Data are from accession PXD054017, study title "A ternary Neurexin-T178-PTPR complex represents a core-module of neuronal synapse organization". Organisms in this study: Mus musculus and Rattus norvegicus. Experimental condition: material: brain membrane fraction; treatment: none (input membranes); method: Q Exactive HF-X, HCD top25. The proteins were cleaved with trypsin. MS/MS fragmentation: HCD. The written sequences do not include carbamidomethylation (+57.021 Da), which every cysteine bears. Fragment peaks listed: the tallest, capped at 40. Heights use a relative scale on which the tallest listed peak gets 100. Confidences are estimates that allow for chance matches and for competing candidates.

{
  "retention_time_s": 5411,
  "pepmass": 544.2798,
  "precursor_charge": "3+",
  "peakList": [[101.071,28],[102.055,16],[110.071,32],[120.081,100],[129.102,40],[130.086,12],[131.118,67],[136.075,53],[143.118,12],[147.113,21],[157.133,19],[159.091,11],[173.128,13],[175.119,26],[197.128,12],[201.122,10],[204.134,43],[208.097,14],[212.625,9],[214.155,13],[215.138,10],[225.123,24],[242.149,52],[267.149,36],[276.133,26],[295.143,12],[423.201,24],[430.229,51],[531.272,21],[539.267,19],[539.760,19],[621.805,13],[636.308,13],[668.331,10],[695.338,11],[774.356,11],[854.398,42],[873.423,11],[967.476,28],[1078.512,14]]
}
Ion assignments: 120.081: immonium F, 242.149: b2, 430.229: y4, 204.134: y2, 854.398: y8, 129.102: y1-H2O, 267.149: internal FF-CO, 110.071: immonium H, 967.476: y9, 101.071: immonium Q, 276.133: internal QF, 225.123: b2-NH3, 423.201: internal QFF, 147.113: y1, 531.272: y5, 539.760: y10-NH3++, 539.267: y10-H2O++, 102.055: immonium E, 1078.512: y10-NH3, 214.155: a2, 621.805: y11++, 295.143: internal FF, 130.086: y1-NH3, 695.338: y12++, 668.331: y6
First choice: LQFFQIGEHTPEGK
Probability correct: 0.99
Calculated mass: 1629.8151 Da
Matched intensity: 71%
Bond coverage: 9 of 13
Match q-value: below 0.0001
Stretches of unproven order: L1-Q2, F4-Q5, G7-E8, P11-E12